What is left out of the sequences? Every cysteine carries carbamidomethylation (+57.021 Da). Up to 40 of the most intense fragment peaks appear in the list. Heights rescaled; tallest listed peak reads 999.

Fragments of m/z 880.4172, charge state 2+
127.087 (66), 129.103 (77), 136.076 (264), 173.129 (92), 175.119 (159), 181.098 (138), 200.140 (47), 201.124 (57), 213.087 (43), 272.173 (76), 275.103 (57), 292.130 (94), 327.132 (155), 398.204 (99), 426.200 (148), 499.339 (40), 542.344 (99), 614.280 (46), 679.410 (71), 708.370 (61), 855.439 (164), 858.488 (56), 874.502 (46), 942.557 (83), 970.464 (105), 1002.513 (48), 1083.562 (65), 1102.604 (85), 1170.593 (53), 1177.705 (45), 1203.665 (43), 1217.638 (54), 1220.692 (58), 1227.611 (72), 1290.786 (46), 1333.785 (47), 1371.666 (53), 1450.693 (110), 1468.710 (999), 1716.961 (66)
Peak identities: 136.08 [imm(Y)], 173.13 [internal-SL-CO], 175.12 [y1], 201.12 [internal-SL], 275.10 [b2-NH3], 292.13 [b2], 708.37 [y6], 855.44 [y7], 970.46 [y8], 1083.56 [y9], 1170.59 [y10], 1227.61 [y11], 1371.67 [y13], 1450.69 [y14-H2O], 1468.71 [y14]
Candidate sequences:
  YQPGSGSLDFASLFDR (99%)
Elemental formula: C79H114N20O26
Monoisotopic mass: 1758.8213 Da
Intensity explained: 57%
Cleavages seen: 9 of 15
Observed mass: 1758.820 Da

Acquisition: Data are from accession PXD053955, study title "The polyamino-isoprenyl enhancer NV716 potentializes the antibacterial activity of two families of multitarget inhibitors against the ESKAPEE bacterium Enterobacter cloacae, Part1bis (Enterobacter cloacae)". The biological source of the sample is Enterobacter cloacae. Sample conditions: strain: ATCC 23355; material: cell lysate; extract: streptavidin enrichment of click-labelled proteins. Proteins were digested with trypsin. What were the spectra measured on? Q Exactive Plus. Processing: isotope clusters collapsed and converted to charge 1; other peaks left as measured.